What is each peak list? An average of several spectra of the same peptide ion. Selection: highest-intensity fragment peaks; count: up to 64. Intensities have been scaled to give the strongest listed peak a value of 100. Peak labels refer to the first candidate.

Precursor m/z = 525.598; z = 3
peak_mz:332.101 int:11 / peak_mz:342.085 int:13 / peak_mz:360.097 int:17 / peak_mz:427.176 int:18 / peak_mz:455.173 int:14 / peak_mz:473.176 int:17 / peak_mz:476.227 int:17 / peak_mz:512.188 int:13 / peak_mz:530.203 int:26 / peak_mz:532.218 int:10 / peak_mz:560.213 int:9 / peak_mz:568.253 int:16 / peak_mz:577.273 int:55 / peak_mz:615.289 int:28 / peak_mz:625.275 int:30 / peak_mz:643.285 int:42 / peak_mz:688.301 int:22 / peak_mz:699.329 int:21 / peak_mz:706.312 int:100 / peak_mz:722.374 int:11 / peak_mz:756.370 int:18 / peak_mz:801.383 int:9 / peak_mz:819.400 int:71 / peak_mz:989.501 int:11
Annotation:
* 706.312 = y6
* 819.400 = y7
* 577.273 = y5
* 643.285 = b6
* 625.275 = b6-H2O
* 615.289 = a6
* 688.301 = y6-H2O
* 756.370 = b7
* 360.097 = b3
* 476.227 = y4
* 473.176 = b4
* 568.253 = b5-H2O
* 455.173 = b4-H2O
* 342.085 = b3-H2O
* 989.501 = y9
* 332.101 = a3
* 801.383 = y7-H2O
Best candidate: EDDIIGILETDDVK
Reliability: firm
Modified residues: none
Bond coverage: 8 of 13

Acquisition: The sample was obtained from Zea mays. Fragmentation: CID.